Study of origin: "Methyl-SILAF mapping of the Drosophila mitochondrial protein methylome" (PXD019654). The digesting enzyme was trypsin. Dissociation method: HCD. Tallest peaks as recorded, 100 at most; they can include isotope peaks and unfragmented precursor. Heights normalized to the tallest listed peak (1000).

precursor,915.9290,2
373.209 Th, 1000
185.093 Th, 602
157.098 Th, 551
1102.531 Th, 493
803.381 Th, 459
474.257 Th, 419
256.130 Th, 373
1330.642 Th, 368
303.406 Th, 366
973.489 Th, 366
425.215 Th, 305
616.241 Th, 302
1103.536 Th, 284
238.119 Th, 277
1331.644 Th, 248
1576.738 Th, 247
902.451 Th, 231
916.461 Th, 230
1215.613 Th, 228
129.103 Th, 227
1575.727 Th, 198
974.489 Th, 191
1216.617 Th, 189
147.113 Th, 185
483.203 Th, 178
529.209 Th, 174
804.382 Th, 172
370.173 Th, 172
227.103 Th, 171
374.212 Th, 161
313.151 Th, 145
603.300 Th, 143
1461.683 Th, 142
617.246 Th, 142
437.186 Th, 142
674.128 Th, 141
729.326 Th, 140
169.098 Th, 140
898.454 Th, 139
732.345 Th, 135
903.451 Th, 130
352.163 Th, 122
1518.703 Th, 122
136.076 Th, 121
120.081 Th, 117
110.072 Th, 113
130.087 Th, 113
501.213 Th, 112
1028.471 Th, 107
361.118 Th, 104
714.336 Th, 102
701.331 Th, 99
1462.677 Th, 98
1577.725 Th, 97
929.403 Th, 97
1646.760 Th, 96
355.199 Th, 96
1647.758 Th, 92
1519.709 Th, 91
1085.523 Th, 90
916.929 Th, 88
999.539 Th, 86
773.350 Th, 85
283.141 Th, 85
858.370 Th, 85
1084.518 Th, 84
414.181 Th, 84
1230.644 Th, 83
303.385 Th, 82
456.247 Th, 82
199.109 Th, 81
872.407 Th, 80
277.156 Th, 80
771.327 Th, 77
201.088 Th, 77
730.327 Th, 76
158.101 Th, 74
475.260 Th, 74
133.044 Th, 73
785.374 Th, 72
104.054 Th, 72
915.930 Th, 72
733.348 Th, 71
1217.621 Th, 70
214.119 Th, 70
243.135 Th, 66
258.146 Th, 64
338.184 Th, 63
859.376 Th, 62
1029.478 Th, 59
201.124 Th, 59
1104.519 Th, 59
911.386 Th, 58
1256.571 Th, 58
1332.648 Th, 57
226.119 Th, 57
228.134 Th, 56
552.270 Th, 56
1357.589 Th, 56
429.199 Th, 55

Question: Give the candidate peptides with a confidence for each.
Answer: SPAGGMDIEAVAEETPEK [99%]

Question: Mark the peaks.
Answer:
* 147.113 = y1
* 373.209 = y3
* 474.257 = y4
* 603.300 = y5
* 732.345 = y6
* 803.381 = y7
* 902.451 = y8
* 973.489 = y9
* 1102.531 = y10
* 1215.613 = y11
* 1330.642 = y12
* 1461.683 = y13
* 1518.703 = y14
* 1575.727 = y15
* 1646.760 = y16
* 872.407 = y17^2
* 185.093 = b2
* 256.130 = b3
* 313.151 = b4
* 370.173 = b5
* 501.213 = b6
* 616.241 = b7
* 729.326 = b8
* 858.370 = b9
* 929.403 = b10
* 1028.471 = b11
* 1357.589 = b14
* 129.103 = y1-H2O
* 130.087 = y1-NH3
* 258.146 = y2-H2O
* 355.199 = y3-H2O
* 456.247 = y4-H2O
* 714.336 = y6-H2O
* 785.374 = y7-H2O
* 1084.518 = y10-H2O
* 238.119 = b3-H2O
* 352.163 = b5-H2O
* 483.203 = b6-H2O
* 157.098 = a2
* 228.134 = a3
* 701.331 = a8
* 915.930 = p^2
* 169.098 = PA internal
* 199.109 = TP internal
* 201.088 = EA internal
* 226.119 = PAG internal
* 227.103 = PE internal
* 243.135 = IE internal
* 283.141 = PAGG internal
* 361.118 = GGMD internal
* 414.181 = PAGGM internal
* 429.199 = DIEA internal
* 529.209 = PAGGMD internal
* 104.054 = Imm-M
* 158.101 = a2 isotope
* 374.212 = y3 isotope
* 475.260 = y4 isotope
* 617.246 = b7 isotope
* 730.327 = b8 isotope
* 733.348 = y6 isotope
* 804.382 = y7 isotope
* 859.376 = b9 isotope
* 903.451 = y8 isotope
* 974.489 = y9 isotope
* 1029.478 = b11 isotope
* 1085.523 = y10-H2O isotope
* 1103.536 = y10 isotope
* 1216.617 = y11 isotope
* 1217.621 = y11 2nd isotope
* 1331.644 = y12 isotope
* 1332.648 = y12 2nd isotope
* 1462.677 = y13 isotope
* 1519.709 = y14 isotope
* 1576.738 = y15 isotope
* 1647.758 = y16 isotope

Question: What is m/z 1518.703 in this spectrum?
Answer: The peak at m/z 1518.703 comes from y14, that is, the last 14 residues (GMDIEAVAEETPEK), charge 1+.

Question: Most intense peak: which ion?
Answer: m/z 373.209 = y3; the last 3 residues (PEK), charge 1+.

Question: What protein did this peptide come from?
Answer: Succinate--CoA ligase [GDP-forming] subunit beta, mitochondrial (ScsbetaG, Q9V470), residues 155 to 172; the same sequence is also encoded elsewhere (other genes: 1).